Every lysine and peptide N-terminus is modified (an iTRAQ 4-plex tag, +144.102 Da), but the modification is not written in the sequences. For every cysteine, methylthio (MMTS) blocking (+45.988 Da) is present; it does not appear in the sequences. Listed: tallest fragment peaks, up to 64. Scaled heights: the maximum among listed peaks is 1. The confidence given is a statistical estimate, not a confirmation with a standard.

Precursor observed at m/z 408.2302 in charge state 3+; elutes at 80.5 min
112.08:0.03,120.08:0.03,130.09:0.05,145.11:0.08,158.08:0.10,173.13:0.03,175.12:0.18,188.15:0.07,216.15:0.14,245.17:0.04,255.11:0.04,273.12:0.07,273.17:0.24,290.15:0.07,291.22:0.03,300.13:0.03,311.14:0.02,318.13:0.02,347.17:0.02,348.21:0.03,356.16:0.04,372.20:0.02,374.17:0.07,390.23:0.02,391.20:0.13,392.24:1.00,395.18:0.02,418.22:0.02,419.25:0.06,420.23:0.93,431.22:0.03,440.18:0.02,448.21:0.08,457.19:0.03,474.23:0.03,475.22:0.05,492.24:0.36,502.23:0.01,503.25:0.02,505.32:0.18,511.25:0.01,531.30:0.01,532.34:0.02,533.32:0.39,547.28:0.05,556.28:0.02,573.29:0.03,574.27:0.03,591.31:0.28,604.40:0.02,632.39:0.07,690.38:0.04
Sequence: AGFLVVTTDR [0.65]; AGFIVVTTDR [0.30]
Mass alone cannot separate the I and L versions.
Neutral mass: 1221.669 Da
Assigned peaks for the leading candidate:
m/z 120.08: Imm-F
m/z 175.12: y1
m/z 188.15: a1
m/z 216.15: b1
m/z 245.17: a2
m/z 273.12: y2-NH3
m/z 273.17: b2
m/z 290.15: y2
m/z 318.13: int TTD
m/z 374.17: y3-NH3
m/z 391.20: y3
m/z 392.24: a3
m/z 420.23: b3
m/z 474.23: y4-H2O
m/z 475.22: y4-NH3
m/z 492.24: y4
m/z 505.32: a4
m/z 533.32: b4
m/z 573.29: y5-H2O
m/z 574.27: y5-NH3
m/z 591.31: y5
m/z 632.39: b5
m/z 690.38: y6

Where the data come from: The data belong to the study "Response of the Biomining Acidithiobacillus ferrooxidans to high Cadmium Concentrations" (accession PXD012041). Organism(s): Acidithiobacillus ferrooxidans ATCC 53993. Recorded for this sample: strain: ATCC 53993; material: cells; itraq mix: control (114), adapted to 100 mM CdSO4 (115), 60 min shock in 75 mM CdSO4 (116). Digest: trypsin. Run on TripleTOF 5600.